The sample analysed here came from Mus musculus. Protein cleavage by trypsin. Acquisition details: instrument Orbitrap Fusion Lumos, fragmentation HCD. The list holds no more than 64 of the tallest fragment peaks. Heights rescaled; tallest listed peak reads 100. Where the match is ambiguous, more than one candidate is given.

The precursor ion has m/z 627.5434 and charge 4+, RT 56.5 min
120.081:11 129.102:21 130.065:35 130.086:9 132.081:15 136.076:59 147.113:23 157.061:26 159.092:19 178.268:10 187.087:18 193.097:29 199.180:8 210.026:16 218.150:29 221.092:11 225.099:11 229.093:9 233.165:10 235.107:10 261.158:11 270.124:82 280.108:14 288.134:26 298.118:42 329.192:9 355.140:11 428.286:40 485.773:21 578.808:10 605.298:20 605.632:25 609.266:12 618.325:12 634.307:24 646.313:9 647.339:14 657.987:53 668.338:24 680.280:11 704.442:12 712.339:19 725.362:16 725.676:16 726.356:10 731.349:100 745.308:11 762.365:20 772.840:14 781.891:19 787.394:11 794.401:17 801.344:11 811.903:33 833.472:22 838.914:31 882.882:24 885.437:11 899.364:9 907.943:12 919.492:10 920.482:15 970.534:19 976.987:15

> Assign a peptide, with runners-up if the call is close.
EWGYASHNGPDHWHELYPIAK 99%

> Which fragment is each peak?
147.113,y1
218.150,y2
428.286,y4
833.472,y7
970.534,y8
485.773,y8^2+
578.808,y9^2+
647.339,y10^2+
781.891,y13^2+
838.914,y14^2+
605.298,y15^3+
634.307,y16^3+
657.987,y17^3+
712.339,y18^3+
731.349,y19^3+
129.102,y1-H2O
130.086,y1-NH3
298.118,b2-H2O
355.140,b3-H2O
288.134,a2
193.097,int(GY-CO)
221.092,int(GY)
225.099,int(SH)
235.107,int(YA)
136.076,imm(Y)
159.092,imm(W)
605.632,y15^3+ 13C